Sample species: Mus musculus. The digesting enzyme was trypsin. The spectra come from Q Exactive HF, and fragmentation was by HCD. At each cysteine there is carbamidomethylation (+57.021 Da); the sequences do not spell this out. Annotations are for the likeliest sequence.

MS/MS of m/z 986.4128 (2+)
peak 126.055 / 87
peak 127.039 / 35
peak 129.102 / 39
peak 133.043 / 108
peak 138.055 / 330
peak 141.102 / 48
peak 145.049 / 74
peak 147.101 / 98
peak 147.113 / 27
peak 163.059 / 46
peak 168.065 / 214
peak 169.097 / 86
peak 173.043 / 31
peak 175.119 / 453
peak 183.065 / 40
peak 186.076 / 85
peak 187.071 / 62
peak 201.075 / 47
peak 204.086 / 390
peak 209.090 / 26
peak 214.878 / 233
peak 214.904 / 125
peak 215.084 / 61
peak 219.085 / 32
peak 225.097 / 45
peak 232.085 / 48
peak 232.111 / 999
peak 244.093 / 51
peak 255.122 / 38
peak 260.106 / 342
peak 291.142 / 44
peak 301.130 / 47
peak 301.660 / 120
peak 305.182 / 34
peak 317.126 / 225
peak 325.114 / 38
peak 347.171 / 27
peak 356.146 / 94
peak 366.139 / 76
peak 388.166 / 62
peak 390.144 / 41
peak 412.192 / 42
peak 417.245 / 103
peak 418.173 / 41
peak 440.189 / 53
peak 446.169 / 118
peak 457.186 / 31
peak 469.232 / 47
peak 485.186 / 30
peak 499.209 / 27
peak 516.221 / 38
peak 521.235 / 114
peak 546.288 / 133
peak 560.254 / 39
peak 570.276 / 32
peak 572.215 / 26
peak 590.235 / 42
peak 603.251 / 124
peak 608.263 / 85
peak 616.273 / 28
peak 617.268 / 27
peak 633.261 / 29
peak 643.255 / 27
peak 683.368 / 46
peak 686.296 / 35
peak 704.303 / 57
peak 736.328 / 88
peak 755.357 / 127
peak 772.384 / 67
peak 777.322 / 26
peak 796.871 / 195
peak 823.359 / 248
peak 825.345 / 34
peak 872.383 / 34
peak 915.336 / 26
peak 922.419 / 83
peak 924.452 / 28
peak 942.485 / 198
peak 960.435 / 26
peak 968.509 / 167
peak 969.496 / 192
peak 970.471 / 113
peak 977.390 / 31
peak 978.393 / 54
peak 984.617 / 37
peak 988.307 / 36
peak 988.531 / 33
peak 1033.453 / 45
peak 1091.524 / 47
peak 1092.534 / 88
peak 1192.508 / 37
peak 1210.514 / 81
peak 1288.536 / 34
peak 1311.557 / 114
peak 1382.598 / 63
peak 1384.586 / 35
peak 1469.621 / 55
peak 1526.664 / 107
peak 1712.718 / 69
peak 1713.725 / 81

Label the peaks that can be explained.
y4 521.235
y5 608.263
y7 736.328
y8 823.359
y9 922.419
y11 1210.514
y12 1311.557
y13 1382.598
y14 1469.621
y15 1526.664
y17 1712.718
b2 260.106
b3 317.126
b4 446.169
b6 590.235
y10-NH3 1033.453
y11-H2O 1192.508
b5-H2O 485.186
b6-H2O 572.215
b7-H2O 643.255
a1 133.043
a2 232.111
a4 418.173
precursor-H2O(2+) 977.390
internal-GEG 244.093
internal-CQV 388.166
internal-TCQ 390.144
y17 iso1 1713.725

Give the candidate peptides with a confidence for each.
CVGEGSATCQVSGASHYTT (confidence 99%)

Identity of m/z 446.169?
The ion b4 accounts for m/z 446.169: the first 4 residues (CVGE), charge 1+.

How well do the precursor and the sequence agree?
Using the theoretical m/z of 986.4122, one obtains an error of +0.6 ppm.

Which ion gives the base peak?
Peak at m/z 232.111, assigned a2: the first 2 residues (CV), charge 1+, minus CO.

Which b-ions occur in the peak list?
b2, b3, b4 and b6.